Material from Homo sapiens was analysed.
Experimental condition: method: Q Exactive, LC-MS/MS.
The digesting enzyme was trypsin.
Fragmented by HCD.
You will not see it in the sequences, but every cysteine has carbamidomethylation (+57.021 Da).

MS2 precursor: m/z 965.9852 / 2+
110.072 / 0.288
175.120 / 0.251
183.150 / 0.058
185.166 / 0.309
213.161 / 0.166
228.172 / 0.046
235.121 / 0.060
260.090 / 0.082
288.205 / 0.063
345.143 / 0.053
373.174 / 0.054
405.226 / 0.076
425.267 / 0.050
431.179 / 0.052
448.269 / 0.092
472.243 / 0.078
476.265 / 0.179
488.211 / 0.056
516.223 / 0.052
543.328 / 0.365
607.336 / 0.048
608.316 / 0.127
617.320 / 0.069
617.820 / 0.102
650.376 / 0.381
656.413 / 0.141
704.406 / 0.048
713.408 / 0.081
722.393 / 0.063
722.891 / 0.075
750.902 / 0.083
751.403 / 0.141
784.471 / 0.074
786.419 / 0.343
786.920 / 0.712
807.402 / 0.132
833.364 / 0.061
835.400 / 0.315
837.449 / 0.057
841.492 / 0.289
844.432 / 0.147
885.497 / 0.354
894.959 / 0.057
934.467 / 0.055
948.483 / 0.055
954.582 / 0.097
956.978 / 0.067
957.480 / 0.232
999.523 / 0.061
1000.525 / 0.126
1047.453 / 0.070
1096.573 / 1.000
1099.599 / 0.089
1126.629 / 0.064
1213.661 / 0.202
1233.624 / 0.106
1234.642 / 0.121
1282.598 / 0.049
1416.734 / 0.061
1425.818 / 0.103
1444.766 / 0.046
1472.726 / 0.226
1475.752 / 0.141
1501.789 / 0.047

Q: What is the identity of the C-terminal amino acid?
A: R, that is, arginine.

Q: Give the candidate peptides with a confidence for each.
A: (+43.01)-TTNAGPLHPYWPQHLR - strong

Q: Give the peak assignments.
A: y8 1096.573, y5 650.376, y13++ 786.419, b8 835.400, immonium H 110.072, y1 175.120, parent-NH3++ 957.480, PQHL internal 476.265, y12++ isotope 751.403, y9 1233.624, y9++ isotope 617.820, y12++ 750.902, GPLH internal 405.226, y11++ isotope 722.891, y9++ 617.320, parent-H2O++ 956.978, y11++ 722.393, y2 288.205, y7 999.523, b5 488.211, y3 425.267
Another precursor seems to contribute: ASYGHSMVVDPWGTVVAR (2+), giving b5 516.223, b8 833.364, y8 885.497, y9 1000.525, y10 1099.599, y13 1416.734